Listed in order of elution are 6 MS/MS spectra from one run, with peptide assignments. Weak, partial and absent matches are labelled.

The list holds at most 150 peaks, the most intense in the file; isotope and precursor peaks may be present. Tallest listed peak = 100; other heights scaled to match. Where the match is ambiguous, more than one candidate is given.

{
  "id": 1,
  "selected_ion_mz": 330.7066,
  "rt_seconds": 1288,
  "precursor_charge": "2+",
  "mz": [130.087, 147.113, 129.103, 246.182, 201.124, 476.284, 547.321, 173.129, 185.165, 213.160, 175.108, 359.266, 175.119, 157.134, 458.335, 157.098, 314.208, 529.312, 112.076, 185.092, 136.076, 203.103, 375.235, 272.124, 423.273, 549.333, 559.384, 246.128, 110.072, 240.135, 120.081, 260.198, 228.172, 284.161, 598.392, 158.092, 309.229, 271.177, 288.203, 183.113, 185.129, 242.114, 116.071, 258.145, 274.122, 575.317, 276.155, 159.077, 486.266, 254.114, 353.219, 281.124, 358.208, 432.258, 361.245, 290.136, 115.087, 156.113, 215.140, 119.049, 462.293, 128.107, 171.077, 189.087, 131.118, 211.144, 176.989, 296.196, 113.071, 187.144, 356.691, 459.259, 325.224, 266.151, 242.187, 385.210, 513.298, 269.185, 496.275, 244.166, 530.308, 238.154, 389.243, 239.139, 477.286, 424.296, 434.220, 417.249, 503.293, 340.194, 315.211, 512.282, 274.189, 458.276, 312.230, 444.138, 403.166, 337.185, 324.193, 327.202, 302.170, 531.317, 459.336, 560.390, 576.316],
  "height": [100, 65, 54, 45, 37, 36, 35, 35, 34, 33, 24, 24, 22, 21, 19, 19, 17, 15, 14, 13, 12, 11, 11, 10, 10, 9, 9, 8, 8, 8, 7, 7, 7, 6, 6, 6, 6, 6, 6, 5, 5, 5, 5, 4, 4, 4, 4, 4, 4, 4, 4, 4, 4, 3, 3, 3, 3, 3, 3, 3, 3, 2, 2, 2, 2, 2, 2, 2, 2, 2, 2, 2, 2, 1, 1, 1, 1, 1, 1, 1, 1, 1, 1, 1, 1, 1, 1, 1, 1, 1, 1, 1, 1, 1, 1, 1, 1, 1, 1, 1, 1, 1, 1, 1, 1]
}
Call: no peptide assigned

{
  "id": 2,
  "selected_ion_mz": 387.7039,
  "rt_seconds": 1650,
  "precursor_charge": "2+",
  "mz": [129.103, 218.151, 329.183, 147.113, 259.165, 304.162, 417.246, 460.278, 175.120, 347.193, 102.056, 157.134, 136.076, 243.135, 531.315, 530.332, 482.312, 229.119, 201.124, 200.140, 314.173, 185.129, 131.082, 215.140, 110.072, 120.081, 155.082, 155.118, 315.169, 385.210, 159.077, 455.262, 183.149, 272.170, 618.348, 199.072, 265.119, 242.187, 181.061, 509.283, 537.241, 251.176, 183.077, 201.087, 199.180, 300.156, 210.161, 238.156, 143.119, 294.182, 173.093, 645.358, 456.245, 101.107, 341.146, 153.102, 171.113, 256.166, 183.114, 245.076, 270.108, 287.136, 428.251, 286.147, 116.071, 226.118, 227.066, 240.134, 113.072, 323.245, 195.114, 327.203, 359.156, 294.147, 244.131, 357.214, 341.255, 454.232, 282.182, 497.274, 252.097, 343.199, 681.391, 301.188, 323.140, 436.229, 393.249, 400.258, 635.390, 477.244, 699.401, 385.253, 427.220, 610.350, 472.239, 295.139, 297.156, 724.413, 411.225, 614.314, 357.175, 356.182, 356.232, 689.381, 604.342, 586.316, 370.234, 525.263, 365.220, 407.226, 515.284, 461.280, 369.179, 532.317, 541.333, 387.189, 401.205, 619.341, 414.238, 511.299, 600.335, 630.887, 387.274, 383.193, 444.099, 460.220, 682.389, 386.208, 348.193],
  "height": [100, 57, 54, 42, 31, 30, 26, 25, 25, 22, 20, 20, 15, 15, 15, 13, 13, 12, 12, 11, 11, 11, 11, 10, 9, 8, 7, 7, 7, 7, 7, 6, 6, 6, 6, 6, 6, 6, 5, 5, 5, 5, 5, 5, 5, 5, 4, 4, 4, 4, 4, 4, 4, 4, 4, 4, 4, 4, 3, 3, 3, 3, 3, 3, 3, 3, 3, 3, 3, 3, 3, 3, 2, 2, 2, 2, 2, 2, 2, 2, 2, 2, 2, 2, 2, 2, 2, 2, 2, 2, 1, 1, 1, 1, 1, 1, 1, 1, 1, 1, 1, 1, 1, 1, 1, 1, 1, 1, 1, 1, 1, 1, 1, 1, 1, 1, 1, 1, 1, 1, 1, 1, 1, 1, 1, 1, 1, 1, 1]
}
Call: unassigned
Part of the spectrum fits: IKVEASAIEAK (3+, m/z 386.90): y1+ 147.113, y2+ 218.151, b2+ 242.187, b3+ 341.255, y3+ 347.193, y4+ 460.278, y5+ 531.315, b5+ 541.333, y6+ 618.348, y7+ 689.381, b7+ 699.401

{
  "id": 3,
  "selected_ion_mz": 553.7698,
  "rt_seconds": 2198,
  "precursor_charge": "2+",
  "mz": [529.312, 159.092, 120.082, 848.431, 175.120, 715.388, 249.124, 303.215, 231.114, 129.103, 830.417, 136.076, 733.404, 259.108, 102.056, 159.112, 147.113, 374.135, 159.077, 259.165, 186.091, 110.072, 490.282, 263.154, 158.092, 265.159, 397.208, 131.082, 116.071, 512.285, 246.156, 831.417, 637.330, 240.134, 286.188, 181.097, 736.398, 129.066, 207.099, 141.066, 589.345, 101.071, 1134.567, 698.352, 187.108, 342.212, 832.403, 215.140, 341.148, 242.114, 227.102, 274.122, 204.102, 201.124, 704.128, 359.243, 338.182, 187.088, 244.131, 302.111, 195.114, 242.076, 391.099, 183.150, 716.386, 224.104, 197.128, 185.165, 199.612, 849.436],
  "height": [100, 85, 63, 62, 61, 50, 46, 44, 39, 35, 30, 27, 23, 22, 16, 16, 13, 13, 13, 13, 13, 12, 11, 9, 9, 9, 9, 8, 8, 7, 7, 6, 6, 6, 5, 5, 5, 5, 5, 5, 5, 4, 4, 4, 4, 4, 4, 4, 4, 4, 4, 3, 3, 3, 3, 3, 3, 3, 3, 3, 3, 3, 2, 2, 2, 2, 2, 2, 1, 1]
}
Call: EFDWPEKR
Assignment confidence: strong, 90%
Assigned peaks:
- 102.056: a1+
- 120.082: immonium F
- 158.092: y1-NH3+
- 159.092: immonium W
- 175.120: y1+
- 227.102: internal-PE
- 249.124: a2+
- 259.108: b2-H2O+
- 265.159: y4++
- 286.188: y2-NH3+
- 303.215: y2+
- 374.135: b3-H2O+
- 512.285: y4-NH3+
- 529.312: y4+
- 715.388: y5+
- 716.386: y5+ iso1
- 830.417: y6+
- 831.417: y6+ iso1
Further peaks fit a co-eluting peptide: ASVDGSVMIAR (2+, m/z 553.29): b2+ 159.077, y2+ 246.156, y3+ 359.243, y4+ 490.282, y7+ 733.404, y8+ 848.431

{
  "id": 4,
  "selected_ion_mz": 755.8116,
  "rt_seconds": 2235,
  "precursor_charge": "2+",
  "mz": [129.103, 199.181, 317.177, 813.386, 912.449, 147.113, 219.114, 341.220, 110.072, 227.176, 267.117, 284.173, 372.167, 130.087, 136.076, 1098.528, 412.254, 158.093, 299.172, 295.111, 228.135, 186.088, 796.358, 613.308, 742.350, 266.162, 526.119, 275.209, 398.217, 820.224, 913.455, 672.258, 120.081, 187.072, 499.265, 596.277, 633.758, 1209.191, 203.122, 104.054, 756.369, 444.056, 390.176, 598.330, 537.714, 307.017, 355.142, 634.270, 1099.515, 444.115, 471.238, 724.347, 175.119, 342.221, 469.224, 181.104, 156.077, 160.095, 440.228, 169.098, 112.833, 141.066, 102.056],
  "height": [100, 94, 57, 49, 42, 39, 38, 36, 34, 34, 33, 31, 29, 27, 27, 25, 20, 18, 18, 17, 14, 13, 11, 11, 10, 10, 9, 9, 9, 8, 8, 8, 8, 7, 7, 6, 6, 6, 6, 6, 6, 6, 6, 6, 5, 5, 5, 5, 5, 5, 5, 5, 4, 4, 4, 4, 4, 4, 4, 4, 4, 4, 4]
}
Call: no confident match

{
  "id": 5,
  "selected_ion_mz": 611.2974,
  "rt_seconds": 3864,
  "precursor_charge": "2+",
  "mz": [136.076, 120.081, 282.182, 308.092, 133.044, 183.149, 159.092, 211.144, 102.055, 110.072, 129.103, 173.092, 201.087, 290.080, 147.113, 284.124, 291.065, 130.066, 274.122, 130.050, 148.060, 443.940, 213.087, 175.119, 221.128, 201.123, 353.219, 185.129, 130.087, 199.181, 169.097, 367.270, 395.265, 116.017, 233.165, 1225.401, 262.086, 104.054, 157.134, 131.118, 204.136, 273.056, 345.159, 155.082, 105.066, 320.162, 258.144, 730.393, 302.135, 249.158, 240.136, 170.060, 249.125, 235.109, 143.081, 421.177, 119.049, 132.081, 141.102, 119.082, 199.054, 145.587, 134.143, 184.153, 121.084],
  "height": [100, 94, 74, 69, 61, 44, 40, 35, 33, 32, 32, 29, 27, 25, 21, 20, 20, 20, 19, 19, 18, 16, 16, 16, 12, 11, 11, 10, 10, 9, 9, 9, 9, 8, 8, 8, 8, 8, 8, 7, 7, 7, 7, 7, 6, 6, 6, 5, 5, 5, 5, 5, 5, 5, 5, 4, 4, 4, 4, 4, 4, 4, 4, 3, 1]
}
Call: AETFAPIALC(+57.02)E
Assignment confidence: moderate, 75%
Assigned peaks:
- 102.055: immonium E
- 120.081: immonium F
- 121.084: immonium F iso1
- 130.050: y1-H2O+
- 133.044: immonium C(cam)
- 148.060: y1+
- 173.092: a2+
- 201.087: b2+
- 282.182: internal-API
- 284.124: b3-H2O+
- 290.080: y2-H2O+
- 302.135: b3+
- 308.092: y2+
- 320.162: internal-TFA
- 345.159: internal-ALC(+57.02)
- 353.219: internal-APIA
- 395.265: internal-PIAL
- 421.177: y3+

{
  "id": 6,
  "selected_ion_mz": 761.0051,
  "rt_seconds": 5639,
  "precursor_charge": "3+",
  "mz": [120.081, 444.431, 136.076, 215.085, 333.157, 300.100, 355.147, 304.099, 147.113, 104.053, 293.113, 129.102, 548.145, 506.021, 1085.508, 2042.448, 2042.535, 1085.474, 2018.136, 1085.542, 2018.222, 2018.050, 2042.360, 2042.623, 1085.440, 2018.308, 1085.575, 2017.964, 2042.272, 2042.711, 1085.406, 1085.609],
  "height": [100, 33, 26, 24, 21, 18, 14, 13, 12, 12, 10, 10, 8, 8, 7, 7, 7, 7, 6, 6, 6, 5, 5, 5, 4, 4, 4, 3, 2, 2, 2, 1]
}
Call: unassigned

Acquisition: Sample conditions: material: cell pellet. Digested with trypsin. Instrument for these spectra: Q Exactive.